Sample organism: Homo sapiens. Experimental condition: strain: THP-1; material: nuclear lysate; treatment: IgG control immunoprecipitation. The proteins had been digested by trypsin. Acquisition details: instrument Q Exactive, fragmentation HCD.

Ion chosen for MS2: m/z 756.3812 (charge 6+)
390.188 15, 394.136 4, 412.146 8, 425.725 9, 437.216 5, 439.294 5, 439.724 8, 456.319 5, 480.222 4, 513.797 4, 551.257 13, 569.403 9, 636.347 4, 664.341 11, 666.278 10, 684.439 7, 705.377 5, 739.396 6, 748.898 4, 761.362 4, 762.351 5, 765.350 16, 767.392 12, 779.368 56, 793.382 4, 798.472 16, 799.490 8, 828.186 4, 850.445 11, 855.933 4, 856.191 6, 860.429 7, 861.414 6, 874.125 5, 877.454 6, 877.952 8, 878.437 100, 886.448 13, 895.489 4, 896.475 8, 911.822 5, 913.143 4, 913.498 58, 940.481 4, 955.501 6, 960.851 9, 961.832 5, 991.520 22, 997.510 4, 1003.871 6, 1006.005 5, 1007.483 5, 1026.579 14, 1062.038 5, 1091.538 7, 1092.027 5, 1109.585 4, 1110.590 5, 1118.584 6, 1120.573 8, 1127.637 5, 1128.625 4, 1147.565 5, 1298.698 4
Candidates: none found
Neutral mass: 4532.244 Da